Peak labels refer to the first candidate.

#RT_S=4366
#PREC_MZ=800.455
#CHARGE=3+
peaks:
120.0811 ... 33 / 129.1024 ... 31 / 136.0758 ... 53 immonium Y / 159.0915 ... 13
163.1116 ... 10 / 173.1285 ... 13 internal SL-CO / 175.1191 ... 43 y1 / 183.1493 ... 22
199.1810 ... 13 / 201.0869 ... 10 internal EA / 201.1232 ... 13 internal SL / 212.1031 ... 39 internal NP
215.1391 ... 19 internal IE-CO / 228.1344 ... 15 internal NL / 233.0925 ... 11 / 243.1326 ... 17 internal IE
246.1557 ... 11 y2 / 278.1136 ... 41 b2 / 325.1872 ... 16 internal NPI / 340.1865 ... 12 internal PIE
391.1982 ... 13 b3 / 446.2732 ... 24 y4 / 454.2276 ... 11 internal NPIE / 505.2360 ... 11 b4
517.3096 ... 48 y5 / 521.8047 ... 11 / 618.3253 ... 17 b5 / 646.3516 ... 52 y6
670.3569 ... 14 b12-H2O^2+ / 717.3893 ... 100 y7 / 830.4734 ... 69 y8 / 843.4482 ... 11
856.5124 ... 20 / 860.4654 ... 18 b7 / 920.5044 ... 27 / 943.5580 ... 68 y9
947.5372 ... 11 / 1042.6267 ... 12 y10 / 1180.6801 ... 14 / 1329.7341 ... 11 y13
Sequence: YNLNIKNPIEASVLLAEASLAR
Probability: 99%
Elemental formula: C107H179N29O33 | Calculated monoisotopic mass: 2398.3220 Da | Matched intensity: 77% | From protein: PAN2-PAN3 deadenylation complex catalytic subunit PAN2 (PAN2, Q504Q3) | Position in protein: 930-951 | Species: Homo sapiens | Precursor neutral mass: 2398.343 Da

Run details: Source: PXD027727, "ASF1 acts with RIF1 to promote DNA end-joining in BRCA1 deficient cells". Sampled organism(s): Homo sapiens. The sample: strain: HEK293T; material: cells; genotype: overexpression of SFB-tagged ASF1B; treatment: bait: SFB-ASF1B; extract: tandem affinity purification. Digestion of the proteins employed trypsin. The mass spectrometer used was Q Exactive HF, with HCD as the fragmentation method.